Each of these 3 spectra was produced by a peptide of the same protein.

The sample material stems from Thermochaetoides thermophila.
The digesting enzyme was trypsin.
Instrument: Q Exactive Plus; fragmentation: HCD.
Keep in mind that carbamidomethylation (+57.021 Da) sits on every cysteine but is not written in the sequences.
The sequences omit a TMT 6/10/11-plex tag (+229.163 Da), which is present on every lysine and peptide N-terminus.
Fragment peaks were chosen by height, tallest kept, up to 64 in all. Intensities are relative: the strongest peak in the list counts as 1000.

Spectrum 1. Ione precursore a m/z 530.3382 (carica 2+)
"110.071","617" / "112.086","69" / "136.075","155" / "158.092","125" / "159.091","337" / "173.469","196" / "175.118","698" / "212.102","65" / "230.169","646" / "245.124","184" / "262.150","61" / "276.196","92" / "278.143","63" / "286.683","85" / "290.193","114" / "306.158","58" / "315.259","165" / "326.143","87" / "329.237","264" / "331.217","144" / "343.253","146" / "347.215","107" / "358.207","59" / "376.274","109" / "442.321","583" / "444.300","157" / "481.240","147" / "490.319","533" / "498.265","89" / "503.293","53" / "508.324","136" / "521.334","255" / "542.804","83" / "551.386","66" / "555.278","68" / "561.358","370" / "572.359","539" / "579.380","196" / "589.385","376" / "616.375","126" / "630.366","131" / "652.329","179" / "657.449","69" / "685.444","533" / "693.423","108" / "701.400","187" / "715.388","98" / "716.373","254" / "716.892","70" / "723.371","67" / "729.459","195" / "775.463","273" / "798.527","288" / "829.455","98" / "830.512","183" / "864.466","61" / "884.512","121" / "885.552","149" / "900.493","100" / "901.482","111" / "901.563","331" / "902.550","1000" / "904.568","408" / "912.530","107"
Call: TIQILSR
Confidence in the match: 99%
Assigned peaks: 175.12 = y1; 230.17 = cleaved tag; 572.36 = b3; 685.44 = b4; 798.53 = b5; 521.33 = prec-H2O^2+; 729.46 = y6; 245.12 = y2-NH3; 444.30 = b2; 885.55 = b6; 331.22 = b1; 616.38 = y5; 158.09 = y1-NH3; 112.09 = R-NH3 immonium; 657.45 = a4; 262.15 = y2; 358.21 = y3-NH3
Probably co-isolated: VLHNPNNWHWVNK, charge 4, m/z 529.80; its peaks: 376.27 = y1; 442.32 = b2; 490.32 = y2; 579.38 = b3; 589.39 = y3; 693.42 = b4; 775.46 = y4

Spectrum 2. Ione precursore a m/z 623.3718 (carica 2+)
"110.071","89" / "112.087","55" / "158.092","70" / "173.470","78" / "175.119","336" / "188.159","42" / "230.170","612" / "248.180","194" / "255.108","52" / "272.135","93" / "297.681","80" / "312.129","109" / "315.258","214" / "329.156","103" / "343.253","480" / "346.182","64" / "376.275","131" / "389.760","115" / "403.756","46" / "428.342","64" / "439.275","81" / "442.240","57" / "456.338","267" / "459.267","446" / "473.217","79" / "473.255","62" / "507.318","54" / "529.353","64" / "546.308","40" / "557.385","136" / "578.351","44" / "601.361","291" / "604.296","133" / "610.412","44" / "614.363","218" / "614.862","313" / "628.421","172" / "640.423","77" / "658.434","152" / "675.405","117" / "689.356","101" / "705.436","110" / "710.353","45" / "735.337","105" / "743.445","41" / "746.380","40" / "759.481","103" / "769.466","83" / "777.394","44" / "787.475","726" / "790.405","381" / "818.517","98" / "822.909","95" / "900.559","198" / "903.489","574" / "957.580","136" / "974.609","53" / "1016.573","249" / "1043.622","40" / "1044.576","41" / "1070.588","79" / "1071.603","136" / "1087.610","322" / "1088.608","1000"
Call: LITTEIGNR
Confidence in the match: 99%
Assigned peaks: 787.48 = b5; 230.17 = cleaved tag; 903.49 = y8; 343.25 = b1; 459.27 = y4; 790.41 = y7; 175.12 = y1; 614.86 = prec-NH3^2+; 456.34 = b2; 614.36 = prec-H2O^2+; 315.26 = a1; 900.56 = b6; 658.43 = b4; 957.58 = b7; 557.39 = b3; 329.16 = y3-NH3; 759.48 = a5; 689.36 = y6; 272.14 = y2-NH3; 769.47 = b5-H2O; 640.42 = b4-H2O; 158.09 = y1-NH3; 346.18 = y3; 428.34 = a2; 442.24 = y4-NH3; 112.09 = R-NH3 immonium

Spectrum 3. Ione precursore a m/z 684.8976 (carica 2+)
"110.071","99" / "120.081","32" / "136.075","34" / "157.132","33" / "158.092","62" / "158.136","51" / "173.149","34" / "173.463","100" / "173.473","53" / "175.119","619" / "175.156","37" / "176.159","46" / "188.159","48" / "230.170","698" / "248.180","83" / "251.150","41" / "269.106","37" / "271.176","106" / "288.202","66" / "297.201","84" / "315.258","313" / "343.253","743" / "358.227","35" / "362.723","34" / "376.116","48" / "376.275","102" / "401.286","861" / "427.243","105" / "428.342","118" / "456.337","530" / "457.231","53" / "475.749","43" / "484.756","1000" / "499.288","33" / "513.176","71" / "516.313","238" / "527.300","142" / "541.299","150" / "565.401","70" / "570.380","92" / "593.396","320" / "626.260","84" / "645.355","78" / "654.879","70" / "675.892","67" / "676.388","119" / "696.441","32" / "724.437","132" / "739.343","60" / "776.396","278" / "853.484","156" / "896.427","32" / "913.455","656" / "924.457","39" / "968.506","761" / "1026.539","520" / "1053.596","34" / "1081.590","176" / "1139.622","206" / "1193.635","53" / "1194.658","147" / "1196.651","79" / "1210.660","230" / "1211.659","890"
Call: LIHMEDILR
Confidence in the match: 99%
Assigned peaks: 484.76 = b6^2+; 401.29 = y3; 968.51 = b6; 343.25 = b1; 230.17 = cleaved tag; 913.46 = y7; 175.12 = y1; 456.34 = b2; 1026.54 = y8; 593.40 = b3; 315.26 = a1; 776.40 = y6; 516.31 = y4; 1081.59 = b7; 853.48 = b5; 541.30 = b7^2+; 724.44 = b4; 676.39 = prec-NH3^2+; 428.34 = a2; 271.18 = y2-NH3; 427.24 = b5^2+; 110.07 = H immonium; 645.36 = y5; 513.18 = internal HMED; 565.40 = a3; 675.89 = prec-H2O^2+; 288.20 = y2; 158.09 = y1-NH3; 457.23 = y7^2+; 376.12 = internal MED; 475.75 = b6-H2O^2+; 251.15 = internal IH; 269.11 = internal HM; 1053.60 = a7; 362.72 = b4^2+; 499.29 = y4-NH3; 696.44 = a4; 896.43 = y7-NH3

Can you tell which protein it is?
Putative heat shock protein (CTHT_0058070, G0SCQ6, Chaetomium thermophilum).

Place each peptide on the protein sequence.
TIQILSR (112-118), LIHMEDILR (479-487), LITTEIGNR (749-757).

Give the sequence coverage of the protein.
Coverage by residue: 25 of 802 (3%).